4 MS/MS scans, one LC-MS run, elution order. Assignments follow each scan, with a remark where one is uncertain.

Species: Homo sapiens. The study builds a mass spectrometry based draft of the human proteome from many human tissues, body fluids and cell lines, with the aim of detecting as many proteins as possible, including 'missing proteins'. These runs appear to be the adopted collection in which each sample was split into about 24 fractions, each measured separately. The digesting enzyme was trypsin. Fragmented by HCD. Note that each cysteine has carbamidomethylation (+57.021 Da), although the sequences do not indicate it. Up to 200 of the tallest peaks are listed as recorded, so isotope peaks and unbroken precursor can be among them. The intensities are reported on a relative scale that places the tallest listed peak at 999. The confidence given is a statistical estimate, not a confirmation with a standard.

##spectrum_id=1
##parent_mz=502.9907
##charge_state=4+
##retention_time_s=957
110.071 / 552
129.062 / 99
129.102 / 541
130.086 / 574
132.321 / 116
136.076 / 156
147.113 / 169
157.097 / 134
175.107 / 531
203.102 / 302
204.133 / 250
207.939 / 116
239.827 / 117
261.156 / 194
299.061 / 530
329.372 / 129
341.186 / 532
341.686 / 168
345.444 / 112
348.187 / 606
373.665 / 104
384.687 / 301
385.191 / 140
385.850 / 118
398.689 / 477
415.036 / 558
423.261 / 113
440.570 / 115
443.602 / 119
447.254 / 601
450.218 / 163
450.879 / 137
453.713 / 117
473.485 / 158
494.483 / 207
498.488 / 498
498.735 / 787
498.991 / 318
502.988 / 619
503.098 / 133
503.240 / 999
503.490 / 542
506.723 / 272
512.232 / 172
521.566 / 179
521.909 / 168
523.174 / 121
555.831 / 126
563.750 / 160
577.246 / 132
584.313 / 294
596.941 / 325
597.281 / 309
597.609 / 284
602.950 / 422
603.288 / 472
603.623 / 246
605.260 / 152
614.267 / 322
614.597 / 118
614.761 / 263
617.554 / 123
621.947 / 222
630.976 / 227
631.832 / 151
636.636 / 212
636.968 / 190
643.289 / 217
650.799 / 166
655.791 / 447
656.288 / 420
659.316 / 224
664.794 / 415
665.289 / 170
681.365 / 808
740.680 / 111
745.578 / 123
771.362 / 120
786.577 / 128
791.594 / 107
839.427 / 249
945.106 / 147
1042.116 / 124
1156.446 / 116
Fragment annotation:
mz,ion
503.240,p 4+ isotope
681.365,y7
498.735,p-NH3 4+
502.988,p 4+
348.187,y4
447.254,y5
130.086,y1-NH3
110.071,imm H
503.490,p 4+ 2nd isotope
129.102,y1-H2O
341.186,y7 2+
175.107,a2
498.488,p-H2O 4+
398.689,b7 2+
603.288,y18 3+ isotope
655.791,b13-H2O 2+
602.950,y18 3+
656.288,b13-H2O 2+ isotope
664.794,b13 2+
614.267,b12 2+
498.991,p-NH3 4+ isotope
203.102,b2
584.313,y6
506.723,b9 2+
204.133,y2
839.427,y9
603.623,y18 3+ 2nd isotope
659.316,b6
636.636,y19 3+
261.156,y3
636.968,y19 3+ isotope
521.566,b15 3+
147.113,y1
341.686,y7 2+ isotope
605.260,b12-H2O 2+
450.879,y14 3+
577.246,b11-NH3 2+
Best candidate: TTAN(deam)RNHTDSAGTPHVSGGK [weak]; else TTANRN(deam)HTDSAGTPHVSGGK [weak]
Positional isomers that this scan does not fully resolve.
Protein: Sickle tail protein homolog (KIAA1217, Q5T5P2)
Species: Homo sapiens

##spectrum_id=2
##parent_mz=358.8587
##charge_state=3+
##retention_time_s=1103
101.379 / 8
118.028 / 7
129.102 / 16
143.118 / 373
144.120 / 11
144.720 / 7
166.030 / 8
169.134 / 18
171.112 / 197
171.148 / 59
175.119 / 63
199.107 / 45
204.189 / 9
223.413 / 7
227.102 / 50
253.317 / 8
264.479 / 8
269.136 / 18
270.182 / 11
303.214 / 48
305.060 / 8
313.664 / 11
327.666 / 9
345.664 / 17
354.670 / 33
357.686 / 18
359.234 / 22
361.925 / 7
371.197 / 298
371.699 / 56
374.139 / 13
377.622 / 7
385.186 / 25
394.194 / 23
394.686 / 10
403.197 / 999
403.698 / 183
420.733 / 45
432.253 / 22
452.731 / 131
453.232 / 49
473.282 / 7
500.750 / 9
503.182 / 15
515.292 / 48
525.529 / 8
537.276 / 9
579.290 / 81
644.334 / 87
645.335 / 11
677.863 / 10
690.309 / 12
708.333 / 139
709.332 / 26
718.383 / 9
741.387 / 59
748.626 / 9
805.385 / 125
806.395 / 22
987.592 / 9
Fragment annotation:
mz,ion
403.197,y6 2+
143.118,a2
371.197,y6-CH4SO 2+
171.112,b2
403.698,y6 2+ isotope
708.333,y5
452.731,y7 2+
805.385,y6
644.334,y5-CH4SO
579.290,y4
175.119,y1
741.387,y6-CH4SO
371.699,y6-CH4SO 2+ isotope
227.102,internal-PE
453.232,y7 2+ isotope
515.292,y4-CH4SO
303.214,y2
199.107,internal-PE-CO
420.733,y7-CH4SO 2+
354.670,y5 2+
709.332,y5 isotope
394.194,y6-H2O 2+
432.253,y3
806.395,y6 isotope
269.136,y6 3+
345.664,y5-H2O 2+
503.182,internal-PEM(ox)E
374.139,internal-PEM(ox)
645.335,y5-CH4SO isotope
270.182,b3
144.120,a2 isotope
394.686,y6-NH3 2+
Best candidate: AVVPEM(ox)EKR [very strong]
Error: +0.3 ppm
Stretches of unproven order: A1-V2

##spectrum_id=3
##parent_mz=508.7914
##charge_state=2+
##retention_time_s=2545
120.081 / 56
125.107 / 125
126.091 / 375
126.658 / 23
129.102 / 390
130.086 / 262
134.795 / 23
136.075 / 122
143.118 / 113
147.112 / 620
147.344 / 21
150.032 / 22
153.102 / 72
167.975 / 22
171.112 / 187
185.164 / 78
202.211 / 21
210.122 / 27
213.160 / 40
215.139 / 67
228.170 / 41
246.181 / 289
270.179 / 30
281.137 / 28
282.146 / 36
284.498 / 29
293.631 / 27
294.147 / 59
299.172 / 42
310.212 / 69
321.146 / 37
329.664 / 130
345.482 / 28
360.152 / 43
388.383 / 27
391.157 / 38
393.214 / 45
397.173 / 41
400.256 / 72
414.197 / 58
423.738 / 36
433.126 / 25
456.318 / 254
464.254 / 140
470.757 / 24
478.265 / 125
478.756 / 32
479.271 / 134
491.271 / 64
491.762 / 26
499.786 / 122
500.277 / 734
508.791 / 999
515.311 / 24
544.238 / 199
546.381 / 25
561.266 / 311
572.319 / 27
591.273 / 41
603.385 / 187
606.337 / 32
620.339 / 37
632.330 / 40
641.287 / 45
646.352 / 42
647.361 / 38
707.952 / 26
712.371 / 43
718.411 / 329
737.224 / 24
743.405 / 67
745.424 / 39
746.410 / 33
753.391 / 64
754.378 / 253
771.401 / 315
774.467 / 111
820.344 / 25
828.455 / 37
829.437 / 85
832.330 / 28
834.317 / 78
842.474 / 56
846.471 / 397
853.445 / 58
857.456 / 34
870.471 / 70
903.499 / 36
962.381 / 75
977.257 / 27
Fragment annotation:
mz,ion
508.791,p 2+
500.277,p-NH3 2+
147.112,y1
846.471,y7
129.102,y1-H2O
718.411,y6
771.401,b6
561.266,b4
246.181,y2
130.086,y1-NH3
456.318,y4
754.378,b6-NH3
544.238,b4-NH3
603.385,y5
171.112,b1
329.664,b5 2+
499.786,p-H2O 2+
143.118,a1
829.437,y7-NH3
185.164,internal-LV-CO
870.471,b7
310.212,internal-PLV
743.405,a6
753.391,b6-H2O
414.197,b3
853.445,b7-NH3
120.081,imm F
842.474,a7
641.287,b5-NH3
360.152,internal-DFP
299.172,b2
397.173,b3-NH3
228.170,y2-H2O
213.160,internal-LV
391.157,internal-QDF
828.455,y7-H2O
321.146,b5-NH3 2+
423.738,y7 2+
282.146,b2-NH3
281.137,b4 2+
Best candidate: (ac)-KQDFPLVK [very strong]
Error: -2.0 ppm
Protein: V-type proton ATPase subunit E 1 (ATP6V1E1, P36543)
Species: Homo sapiens
Stretches of unproven order: none

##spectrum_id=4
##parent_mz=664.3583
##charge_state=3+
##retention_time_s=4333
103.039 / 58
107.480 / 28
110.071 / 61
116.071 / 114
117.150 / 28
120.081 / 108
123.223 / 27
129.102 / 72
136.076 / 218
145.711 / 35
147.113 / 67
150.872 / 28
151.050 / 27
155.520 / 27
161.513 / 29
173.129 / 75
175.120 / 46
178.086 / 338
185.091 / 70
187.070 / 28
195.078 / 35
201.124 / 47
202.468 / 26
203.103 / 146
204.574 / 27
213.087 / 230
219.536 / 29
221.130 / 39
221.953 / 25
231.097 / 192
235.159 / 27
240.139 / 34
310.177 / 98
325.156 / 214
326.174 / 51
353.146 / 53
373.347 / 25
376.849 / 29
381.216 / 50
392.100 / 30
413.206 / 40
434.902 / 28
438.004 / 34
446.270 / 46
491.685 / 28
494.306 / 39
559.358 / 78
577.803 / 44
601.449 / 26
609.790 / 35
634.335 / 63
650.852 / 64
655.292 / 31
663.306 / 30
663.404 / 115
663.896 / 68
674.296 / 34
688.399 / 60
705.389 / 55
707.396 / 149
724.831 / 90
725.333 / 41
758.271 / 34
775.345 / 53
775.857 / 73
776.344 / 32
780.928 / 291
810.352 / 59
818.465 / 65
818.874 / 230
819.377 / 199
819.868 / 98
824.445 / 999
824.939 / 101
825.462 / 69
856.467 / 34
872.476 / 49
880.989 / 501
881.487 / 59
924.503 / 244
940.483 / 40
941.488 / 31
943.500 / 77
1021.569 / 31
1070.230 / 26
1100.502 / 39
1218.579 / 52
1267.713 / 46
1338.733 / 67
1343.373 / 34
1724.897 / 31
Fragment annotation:
mz,ion
824.445,y14 2+
880.989,y15 2+
780.928,y13 2+
924.503,y16 2+
213.087,b2-H2O
136.076,imm Y
231.097,b2
707.396,y12 2+
203.103,a2
116.071,a1
120.081,imm F
310.177,y2
943.500,b8-H2O
173.129,internal-SL-CO
129.102,y1-H2O
147.113,y1
818.465,y7
650.852,y11 2+
881.487,y15 2+ isotope
705.389,y6
326.174,b3-H2O
381.216,y3
872.476,y15-NH3 2+
201.124,internal-SL
413.206,b4-H2O
Best candidate: (ac)-TSLSFLNRPDLPNLAYK [very strong]
Error: +0.3 ppm
Protein: Palmitoyl-protein thioesterase ABHD10, mitochondrial (ABHD10, Q9NUJ1)
Species: Homo sapiens
Stretches of unproven order: N7-D10, P12-L14